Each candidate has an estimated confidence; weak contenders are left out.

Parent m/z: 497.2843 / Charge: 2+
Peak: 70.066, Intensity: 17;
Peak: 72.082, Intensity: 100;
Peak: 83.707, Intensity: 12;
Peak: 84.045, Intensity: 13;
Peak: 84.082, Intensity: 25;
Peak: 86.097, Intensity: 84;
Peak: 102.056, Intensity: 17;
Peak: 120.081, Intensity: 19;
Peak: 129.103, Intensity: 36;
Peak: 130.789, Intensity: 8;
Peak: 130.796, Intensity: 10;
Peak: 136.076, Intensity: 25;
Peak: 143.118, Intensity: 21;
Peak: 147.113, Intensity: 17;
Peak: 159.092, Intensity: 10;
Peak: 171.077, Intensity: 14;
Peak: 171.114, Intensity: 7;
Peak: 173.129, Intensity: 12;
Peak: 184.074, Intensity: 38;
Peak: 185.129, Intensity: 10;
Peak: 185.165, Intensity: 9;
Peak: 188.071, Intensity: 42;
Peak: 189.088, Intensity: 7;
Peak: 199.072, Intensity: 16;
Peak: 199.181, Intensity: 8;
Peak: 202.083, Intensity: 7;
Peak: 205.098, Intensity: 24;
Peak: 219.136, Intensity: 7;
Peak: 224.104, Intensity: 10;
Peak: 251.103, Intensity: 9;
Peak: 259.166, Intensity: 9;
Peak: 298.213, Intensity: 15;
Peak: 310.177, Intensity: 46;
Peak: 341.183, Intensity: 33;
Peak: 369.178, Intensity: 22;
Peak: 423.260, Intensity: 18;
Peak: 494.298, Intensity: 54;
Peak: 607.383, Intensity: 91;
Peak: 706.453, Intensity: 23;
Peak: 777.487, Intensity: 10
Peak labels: {"72.082": "imm(V)", "84.045": "imm(E-H2O)", "84.082": "imm(K-NH3)", "86.097": "imm(L/I)", "102.056": "a1", "129.103": "y1-H2O", "136.076": "imm(Y)", "143.118": "internal AV-CO", "147.113": "y1", "171.114": "internal AV", "185.129": "internal LA", "189.088": "a2", "199.072": "b2-H2O", "298.213": "internal LAL", "310.177": "y2", "369.178": "b4-H2O", "423.260": "y3", "494.298": "y4", "607.383": "y5", "706.453": "y6", "777.487": "y7"}
Match: ESAVLALYK
Match probability: 99%
PTMs: none; Formula: C46H76N10O14; Intensity explained: 69%; Taxon: Homo sapiens; Measured neutral mass: 992.554 Da

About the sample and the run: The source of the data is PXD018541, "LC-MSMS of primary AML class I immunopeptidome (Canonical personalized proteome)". The biological source of the sample is Homo sapiens. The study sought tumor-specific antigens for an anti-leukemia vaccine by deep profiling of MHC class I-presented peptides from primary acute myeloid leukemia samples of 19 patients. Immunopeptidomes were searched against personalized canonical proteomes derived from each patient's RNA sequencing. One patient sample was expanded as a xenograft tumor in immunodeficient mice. Peptides analyzed as is, no protease digest. Spectra from Q Exactive HF.